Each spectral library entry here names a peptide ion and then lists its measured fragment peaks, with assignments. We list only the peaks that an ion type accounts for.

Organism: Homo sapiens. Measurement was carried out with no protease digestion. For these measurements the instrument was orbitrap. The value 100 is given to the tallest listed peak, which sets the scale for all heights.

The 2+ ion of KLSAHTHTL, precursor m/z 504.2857
74.061 8 immonium T
84.081 100 immonium K-NH3
86.097 22 immonium L/I
101.109 11 a1
110.072 45 immonium H
224.177 8 b2-H2O
225.161 5 b2-NH3
233.151 19 y2
242.188 11 b2
352.200 16 y3-H2O
370.210 16 y3
388.217 13 b7(2+)
429.736 12 b8-H2O(2+)
453.251 15 y4-H2O
471.259 6 y4
537.319 5 b5
590.306 5 y5-H2O
608.319 11 y5
679.361 6 y6
748.371 30 y7-H2O
757.414 4 b7-H2O
766.383 41 y7
775.422 10 b7
861.468 20 y8-H2O
876.471 38 b8
879.468 35 y8
Confidence: almost certain, 99%

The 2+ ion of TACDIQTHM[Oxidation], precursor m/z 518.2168
74.061 78 a1
84.045 12 immonium Q-NH3
86.097 53 immonium L/I
102.056 16 y1-CH4SO
104.053 45 immonium M
110.072 20 immonium H
145.098 100 a2
155.082 10 b2-H2O
166.054 8 y1
173.093 76 b2
239.115 7 y2-CH4SO
404.156 17 y3
645.301 9 y5
799.343 22 y7-CH4SO
863.343 32 y7
Confidence: highly likely, 95%

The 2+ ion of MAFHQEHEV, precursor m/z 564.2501
84.045 11 immonium E-H2O
102.056 21 immonium E
104.053 41 immonium M
110.072 70 immonium H
118.087 7 y1
120.081 43 immonium F
175.090 45 a2
203.085 44 b2
229.119 47 y2-H2O
249.099 7 int EH-H2O
257.140 6 int FH-CO
266.125 10 int HQ
267.109 21 int EH
285.137 17 int FH
350.150 7 b3
384.191 20 y3
395.167 8 int HQE
413.193 4 int FHQ
454.201 5 y7-H2O(2+)
459.219 5 a4
487.211 11 b4
513.235 5 y4
555.252 5 precursor-H2O(2+)
615.273 9 b5
623.278 12 y5-H2O
624.267 7 y5-NH3
641.286 14 y5
744.315 35 b6
778.352 100 y6
853.379 97 a7
881.367 89 b7
925.427 56 y7
996.456 35 y8
1010.416 45 b8
Confidence: almost certain, 99%

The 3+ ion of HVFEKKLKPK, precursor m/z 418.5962
102.056 9 immonium E
110.072 68 immonium H
120.081 8 immonium F
129.103 100 y1-H2O
130.087 8 y1-NH3
147.113 8 y1
209.140 35 a2
226.156 16 y2-H2O
237.135 32 b2
244.167 27 y2
366.192 12 b3-H2O
384.201 9 b3
485.346 18 y4
513.243 14 b4
613.439 10 y5
641.341 7 b5
741.538 11 y6
1010.613 12 b8
1017.657 16 y8
1116.724 9 y9
1253.776 84 precursor
Confidence: almost certain, 99%

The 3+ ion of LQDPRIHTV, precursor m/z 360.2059
84.045 3 immonium Q-NH3
86.097 75 immonium L/I
101.072 2 immonium Q
110.072 8 immonium H
118.087 5 y1
225.124 5 b2-NH3
242.150 15 b2
338.182 3 y3-H2O
340.151 8 b3-NH3
357.177 22 b3
367.244 2 int PRI
483.261 1 y8(2+)
504.305 52 int PRIH
605.351 36 int PRIHT
625.378 1 y5
704.423 100 y6-H2O
722.434 64 y6
947.506 7 y8-H2O
1078.602 8 precursor
Confidence: almost certain, 99%